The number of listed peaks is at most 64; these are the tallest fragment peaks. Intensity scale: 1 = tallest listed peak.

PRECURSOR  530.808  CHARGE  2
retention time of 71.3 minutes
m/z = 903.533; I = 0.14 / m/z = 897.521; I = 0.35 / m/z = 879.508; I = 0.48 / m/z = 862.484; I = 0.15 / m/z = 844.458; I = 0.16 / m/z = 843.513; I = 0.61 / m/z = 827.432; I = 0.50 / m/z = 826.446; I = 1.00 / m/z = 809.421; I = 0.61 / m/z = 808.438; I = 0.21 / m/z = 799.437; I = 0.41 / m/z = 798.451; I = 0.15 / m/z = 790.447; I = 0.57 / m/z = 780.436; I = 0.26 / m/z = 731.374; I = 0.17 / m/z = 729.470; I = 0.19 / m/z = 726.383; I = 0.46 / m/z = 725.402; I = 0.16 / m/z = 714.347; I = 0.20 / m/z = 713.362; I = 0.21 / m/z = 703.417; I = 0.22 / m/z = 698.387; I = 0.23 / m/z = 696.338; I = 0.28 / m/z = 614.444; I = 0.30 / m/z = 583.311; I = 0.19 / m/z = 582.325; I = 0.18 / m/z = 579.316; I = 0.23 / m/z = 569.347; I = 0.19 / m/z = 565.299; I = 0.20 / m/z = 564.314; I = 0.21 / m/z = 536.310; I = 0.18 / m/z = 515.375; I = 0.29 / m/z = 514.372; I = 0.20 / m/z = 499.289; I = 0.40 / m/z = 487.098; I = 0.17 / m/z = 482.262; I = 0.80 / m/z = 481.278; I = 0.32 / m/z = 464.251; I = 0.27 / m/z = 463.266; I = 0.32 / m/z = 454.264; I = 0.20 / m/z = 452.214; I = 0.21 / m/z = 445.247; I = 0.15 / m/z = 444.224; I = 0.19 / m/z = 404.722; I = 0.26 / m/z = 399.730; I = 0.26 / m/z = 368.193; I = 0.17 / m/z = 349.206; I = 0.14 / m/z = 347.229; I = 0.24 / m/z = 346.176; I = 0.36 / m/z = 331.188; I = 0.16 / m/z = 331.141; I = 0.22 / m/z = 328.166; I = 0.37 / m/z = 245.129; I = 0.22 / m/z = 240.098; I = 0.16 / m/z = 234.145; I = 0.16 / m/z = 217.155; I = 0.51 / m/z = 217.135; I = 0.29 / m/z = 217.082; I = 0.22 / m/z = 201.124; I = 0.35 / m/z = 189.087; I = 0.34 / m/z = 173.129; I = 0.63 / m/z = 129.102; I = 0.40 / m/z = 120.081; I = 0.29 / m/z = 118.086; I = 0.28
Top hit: QEKLPFTVV
Estimated confidence: 90%
Modifications: none; Elemental formula: C50H81N11O14; Calculated monoisotopic mass: 1059.5964 Da; Explained intensity: 35%; Backbone bonds with an ion: 3 of 8; Species: Homo sapiens; Neutral mass: 1059.601 Da; Order taken from the database: Q1-L4, P5-T7
Identified fragments:
- 118.09: y1
- 217.16: y2
- 499.29: b4
- 844.46: b7
- 240.10: b2-H2O
- 368.19: b3-H2O
- 481.28: b4-H2O
- 482.26: b4-NH3
- 579.32: b5-NH3
- 725.40: b6-H2O
- 726.38: b6-NH3
- 826.45: b7-H2O
- 827.43: b7-NH3
- 463.27: b8-H2O++
- 328.17: internal-PFT-H2O
- 346.18: internal-PFT
- 445.25: internal-PFTV
- 120.08: F immonium

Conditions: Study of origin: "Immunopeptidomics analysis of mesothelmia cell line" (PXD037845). The origin of the sample is Homo sapiens. The experiment did not involve protease digestion of the sample. Spectra from Orbitrap Fusion.